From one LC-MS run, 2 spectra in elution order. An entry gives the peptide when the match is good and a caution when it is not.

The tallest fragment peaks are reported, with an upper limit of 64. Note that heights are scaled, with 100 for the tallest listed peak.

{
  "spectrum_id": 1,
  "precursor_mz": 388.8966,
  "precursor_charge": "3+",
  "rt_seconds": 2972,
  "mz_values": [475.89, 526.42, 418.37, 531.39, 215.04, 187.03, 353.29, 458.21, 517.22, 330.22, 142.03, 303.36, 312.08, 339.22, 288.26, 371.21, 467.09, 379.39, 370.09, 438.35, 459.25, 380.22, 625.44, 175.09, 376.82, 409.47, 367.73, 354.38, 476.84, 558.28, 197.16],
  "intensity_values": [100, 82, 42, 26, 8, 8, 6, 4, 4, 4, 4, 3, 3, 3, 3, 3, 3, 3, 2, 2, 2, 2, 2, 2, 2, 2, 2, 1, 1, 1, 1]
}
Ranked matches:
* ITDPLTHLVR (probable)
Ions assigned: y7^2 at 418.37; y8^2 at 475.89; y9^2 at 526.42; b2 at 215.04; b3 at 330.22

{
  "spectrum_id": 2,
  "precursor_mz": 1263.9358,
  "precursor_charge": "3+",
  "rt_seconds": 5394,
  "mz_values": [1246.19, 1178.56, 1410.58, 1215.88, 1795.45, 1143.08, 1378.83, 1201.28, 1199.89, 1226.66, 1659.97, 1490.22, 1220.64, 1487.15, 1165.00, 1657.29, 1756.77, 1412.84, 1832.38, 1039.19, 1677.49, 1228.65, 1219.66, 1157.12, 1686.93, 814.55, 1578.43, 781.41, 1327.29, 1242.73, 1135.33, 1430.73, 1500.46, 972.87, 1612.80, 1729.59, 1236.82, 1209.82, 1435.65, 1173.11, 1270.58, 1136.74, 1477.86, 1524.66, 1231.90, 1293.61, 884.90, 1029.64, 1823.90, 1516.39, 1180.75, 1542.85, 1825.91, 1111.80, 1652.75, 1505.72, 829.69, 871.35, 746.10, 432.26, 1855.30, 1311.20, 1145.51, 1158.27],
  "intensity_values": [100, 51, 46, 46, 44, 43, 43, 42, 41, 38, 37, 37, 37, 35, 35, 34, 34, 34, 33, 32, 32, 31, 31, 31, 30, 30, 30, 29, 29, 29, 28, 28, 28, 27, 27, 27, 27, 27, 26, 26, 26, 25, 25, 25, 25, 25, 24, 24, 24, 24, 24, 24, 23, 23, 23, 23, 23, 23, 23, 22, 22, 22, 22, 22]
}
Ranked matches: no peptide assigned

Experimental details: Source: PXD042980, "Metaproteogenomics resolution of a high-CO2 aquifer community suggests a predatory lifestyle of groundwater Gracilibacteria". Filter protein extraction (SDS, sonication, TCA precipitation), SDS-PAGE with ten gel slices per lane, in-gel trypsin digestion; C18 nanoLC (82 min gradient) on LTQ Orbitrap Elite, CID top 20 DDA. The sample: organism: groundwater microbial community; material: filtered groundwater biomass; setting: high-CO2 cold-water geyser groundwater; extract: SDS protein extract, in-gel tryptic digest. The digesting enzyme was trypsin. Acquired on LTQ Orbitrap Elite with CID. Fragment tolerance: 0.5 m/z.